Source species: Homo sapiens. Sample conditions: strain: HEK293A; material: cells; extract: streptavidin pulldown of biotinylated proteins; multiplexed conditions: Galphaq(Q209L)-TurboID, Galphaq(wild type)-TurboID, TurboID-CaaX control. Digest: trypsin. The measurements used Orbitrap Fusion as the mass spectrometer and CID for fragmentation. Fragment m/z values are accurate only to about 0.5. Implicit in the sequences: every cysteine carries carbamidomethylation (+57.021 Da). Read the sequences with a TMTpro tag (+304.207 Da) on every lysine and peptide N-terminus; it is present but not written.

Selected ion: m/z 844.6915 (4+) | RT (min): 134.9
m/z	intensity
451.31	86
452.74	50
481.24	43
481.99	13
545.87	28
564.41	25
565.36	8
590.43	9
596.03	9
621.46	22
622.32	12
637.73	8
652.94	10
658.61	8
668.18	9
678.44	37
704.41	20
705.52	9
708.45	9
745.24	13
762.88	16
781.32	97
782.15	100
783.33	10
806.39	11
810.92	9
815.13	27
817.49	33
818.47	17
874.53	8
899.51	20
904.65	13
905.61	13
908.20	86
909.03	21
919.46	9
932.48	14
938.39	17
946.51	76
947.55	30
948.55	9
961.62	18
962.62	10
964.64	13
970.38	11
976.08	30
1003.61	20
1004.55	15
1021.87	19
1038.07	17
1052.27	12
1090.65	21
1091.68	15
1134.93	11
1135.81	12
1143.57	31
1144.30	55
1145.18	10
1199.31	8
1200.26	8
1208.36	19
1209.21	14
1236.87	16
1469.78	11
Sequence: GDINIEGPSM(+15.99)NIEGPDLNVEGPEGGLK
Posterior probability: 99%
Modified residues: oxidation on M10 | Elemental formula: C132[13C]14H237N33[15N]4O51S | Theoretical neutral mass: 3374.7161 Da | Precursor mass error: +6.2 ppm | Explained intensity: 57% | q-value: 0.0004 | Source protein: Neuroblast differentiation-associated protein AHNAK (AHNAK, Q09666) | Residues: 3501-3527 | Taxon: Homo sapiens | Observed mass: 3374.737 Da
Identified fragments: 451.31 is y1, 452.74 is y6++, 481.24 is y7++, 545.87 is y8++, 564.41 is y2, 565.36 is y2 iso1, 590.43 is b3, 621.46 is y3, 678.44 is y4, 704.41 is b4, 705.52 is b4 iso1, 815.13 is y13++, 817.49 is b5, 818.47 is b5 iso1, 874.53 is b14++, 904.65 is y6, 908.20 is y15++, 946.51 is b6, 947.55 is b6 iso1, 961.62 is y7, 962.62 is y7 iso1, 964.64 is y16++, 1003.61 is b7, 1004.55 is b7 iso1, 1021.87 is y17++, 1090.65 is y8, 1091.68 is y8 iso1, 1143.57 is b19++, 1199.31 is b20-H2O++, 1208.36 is b20++, 1236.87 is b21++